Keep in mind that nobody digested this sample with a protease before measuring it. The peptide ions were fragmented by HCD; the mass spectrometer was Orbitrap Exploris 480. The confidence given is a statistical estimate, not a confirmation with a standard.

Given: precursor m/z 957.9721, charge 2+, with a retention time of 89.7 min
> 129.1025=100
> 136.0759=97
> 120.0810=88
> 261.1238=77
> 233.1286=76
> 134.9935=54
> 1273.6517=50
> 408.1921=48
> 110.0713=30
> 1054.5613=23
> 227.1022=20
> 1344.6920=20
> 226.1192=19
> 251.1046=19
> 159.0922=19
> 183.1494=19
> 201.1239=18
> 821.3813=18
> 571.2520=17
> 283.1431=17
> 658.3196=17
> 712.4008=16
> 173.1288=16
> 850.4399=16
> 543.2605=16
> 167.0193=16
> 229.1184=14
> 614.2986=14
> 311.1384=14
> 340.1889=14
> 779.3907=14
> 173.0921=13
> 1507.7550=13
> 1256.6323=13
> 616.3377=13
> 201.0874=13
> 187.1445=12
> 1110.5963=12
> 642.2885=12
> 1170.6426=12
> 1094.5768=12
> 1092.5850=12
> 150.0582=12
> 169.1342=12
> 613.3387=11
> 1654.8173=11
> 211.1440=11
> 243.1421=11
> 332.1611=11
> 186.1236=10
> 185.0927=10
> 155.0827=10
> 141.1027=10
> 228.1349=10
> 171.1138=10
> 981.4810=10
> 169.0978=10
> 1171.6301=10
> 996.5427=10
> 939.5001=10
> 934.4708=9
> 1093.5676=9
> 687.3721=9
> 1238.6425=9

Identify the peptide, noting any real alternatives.
PYFYAPELLYYANKY
Posterior probability: 99%

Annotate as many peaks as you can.
658.3196 [y5], 821.3813 [y6], 934.4708 [y7], 1273.6517 [y10], 1344.6920 [y11], 1507.7550 [y12], 1654.8173 [y13], 261.1238 [b2], 408.1921 [b3], 571.2520 [b4], 642.2885 [b5], 981.4810 [b8], 1094.5768 [b9], 1256.6323 [y10-NH3], 233.1286 [a2], 543.2605 [a4], 614.2986 [a5], 141.1027 [internal AP-CO], 169.0978 [internal AP], 227.1022 [internal PE], 283.1431 [internal YF-CO], 311.1384 [internal YF], 332.1611 [internal YAP], 340.1889 [internal PEL], 616.3377 [internal PELLY], 120.0810 [F immonium], 136.0759 [Y immonium]

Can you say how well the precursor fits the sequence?
Calculated m/z 957.9693 implies an error of +3.0 ppm.

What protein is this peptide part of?
Albumin (ALB, P02769, Bos taurus), residues 170 to 184.

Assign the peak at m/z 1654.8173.
The peak at m/z 1654.8173 comes from y13, that is, the last 13 residues (FYAPELLYYANKY), charge 1+.